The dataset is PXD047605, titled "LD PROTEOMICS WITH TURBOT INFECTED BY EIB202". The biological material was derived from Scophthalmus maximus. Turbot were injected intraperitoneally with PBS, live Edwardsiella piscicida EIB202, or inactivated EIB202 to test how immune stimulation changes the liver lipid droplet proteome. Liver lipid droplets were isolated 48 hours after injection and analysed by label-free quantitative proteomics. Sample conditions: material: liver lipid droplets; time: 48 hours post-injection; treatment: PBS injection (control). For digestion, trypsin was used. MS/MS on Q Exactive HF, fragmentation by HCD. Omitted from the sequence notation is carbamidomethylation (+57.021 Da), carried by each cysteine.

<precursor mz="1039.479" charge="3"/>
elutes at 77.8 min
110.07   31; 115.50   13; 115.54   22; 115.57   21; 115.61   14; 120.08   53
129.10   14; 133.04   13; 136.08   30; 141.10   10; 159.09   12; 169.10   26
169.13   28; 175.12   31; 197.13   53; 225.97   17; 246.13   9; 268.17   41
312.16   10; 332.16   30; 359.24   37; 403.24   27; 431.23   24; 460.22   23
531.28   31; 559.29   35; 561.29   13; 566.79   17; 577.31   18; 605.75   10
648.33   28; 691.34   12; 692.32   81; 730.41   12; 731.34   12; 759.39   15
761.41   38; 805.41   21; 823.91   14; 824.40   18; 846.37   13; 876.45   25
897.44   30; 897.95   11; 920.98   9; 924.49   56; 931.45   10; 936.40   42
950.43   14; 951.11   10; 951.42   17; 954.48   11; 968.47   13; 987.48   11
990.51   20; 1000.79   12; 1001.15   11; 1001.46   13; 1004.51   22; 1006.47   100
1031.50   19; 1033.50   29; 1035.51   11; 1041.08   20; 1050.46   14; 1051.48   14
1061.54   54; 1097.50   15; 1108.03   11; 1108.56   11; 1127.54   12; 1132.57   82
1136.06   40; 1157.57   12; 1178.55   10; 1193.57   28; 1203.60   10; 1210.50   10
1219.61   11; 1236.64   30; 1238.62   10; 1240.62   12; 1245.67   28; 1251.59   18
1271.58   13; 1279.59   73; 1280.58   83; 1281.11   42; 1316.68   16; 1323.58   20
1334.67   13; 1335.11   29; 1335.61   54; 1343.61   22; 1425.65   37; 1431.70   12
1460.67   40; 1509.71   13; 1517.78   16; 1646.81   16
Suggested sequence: VPAYQGDDGFCLFESNAIAHYLSSDALR (80%); else PVAYQGDDGFCLFESNAIAHYLSSDALR (10%)
Peak annotations (best match): imm H = 110.07, imm F = 120.08, imm C(cam) = 133.04, imm Y = 136.08, int. PA-CO = 141.10, int. PA = 169.10, a2 = 169.13, y1 = 175.12, b2 = 197.13, b3 = 268.17, int. PAY = 332.16, y3 = 359.24, a4 = 403.24, b4 = 431.23, int. PAYQ = 460.22, y9(2+) = 531.28, b5 = 559.29, y5 = 561.29, y10(2+) = 566.79, y6 = 648.33, b7 = 731.34, y14(2+) = 759.39, y7 = 761.41, y15(2+) = 823.91, b8 = 846.37, y16(2+) = 897.44, y8 = 924.49, y25(3+) = 950.43, y27(3+) = 1006.47, prec-H2O(3+) = 1033.50, b10 = 1050.46, y9 = 1061.54, y20-NH3(2+) = 1127.54, y10 = 1132.57, y20(2+) = 1136.06, y21(2+) = 1193.57, b11 = 1210.50, y11 = 1245.67, y23(2+) = 1279.59, y12 = 1316.68, b12 = 1323.58, y24-NH3(2+) = 1335.11, y24-NH3(2+) M+1 = 1335.61, y24(2+) = 1343.61, y26(2+) = 1460.67, y14 = 1517.78, y15 = 1646.81